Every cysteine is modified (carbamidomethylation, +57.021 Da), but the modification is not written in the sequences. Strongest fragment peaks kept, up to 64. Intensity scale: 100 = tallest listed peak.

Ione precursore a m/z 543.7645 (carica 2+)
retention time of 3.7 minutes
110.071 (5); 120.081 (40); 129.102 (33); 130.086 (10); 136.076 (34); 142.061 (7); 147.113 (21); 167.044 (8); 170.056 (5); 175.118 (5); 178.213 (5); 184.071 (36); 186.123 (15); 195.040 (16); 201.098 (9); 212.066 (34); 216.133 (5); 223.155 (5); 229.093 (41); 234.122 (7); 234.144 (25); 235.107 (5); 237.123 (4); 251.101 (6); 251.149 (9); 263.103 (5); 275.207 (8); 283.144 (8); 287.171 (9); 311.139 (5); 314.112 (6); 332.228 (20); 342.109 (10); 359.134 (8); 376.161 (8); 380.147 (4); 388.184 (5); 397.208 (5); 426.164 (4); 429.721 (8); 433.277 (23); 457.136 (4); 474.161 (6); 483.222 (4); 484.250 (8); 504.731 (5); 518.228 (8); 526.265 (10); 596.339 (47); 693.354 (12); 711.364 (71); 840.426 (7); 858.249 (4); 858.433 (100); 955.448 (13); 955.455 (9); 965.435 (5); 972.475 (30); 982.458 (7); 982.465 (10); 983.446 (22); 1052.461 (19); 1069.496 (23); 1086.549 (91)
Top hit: NNFDYTGKK
Assignment confidence: very high
Modified residues: none
Formula: C48H71N13O16
Calculated mass: 1085.5142 Da
Precursor mass error: +0.3 ppm
Cleavages seen: 8 of 8
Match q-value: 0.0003
Residues whose order the peaks leave open: none
Identified fragments:
147.113 y1 +K
275.207 y2 +K
332.228 y3 +G
433.277 y4 +T
596.339 y5 +Y
711.364 y6 +D
858.433 y7 +F
429.721 y7 2+
972.475 y8 +N
229.093 b2 +NN
376.161 b3 +F
129.102 y1-H2O
130.086 y1-NH3
693.354 y6-H2O
840.426 y7-H2O
955.455 y8-NH3
212.066 b2-NH3
359.134 b3-NH3
474.161 b4-NH3
201.098 a2
186.123 internal GK
235.107 internal FD-CO
263.103 internal FD
287.171 internal TGK
380.147 internal DYT
426.164 internal FDY
120.081 immonium F
136.076 immonium Y

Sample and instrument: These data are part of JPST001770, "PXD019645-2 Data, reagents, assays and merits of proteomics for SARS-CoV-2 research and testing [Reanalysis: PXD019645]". Proteins were cut into peptides with trypsin. The experiment used Orbitrap Fusion Lumos as its mass spectrometer.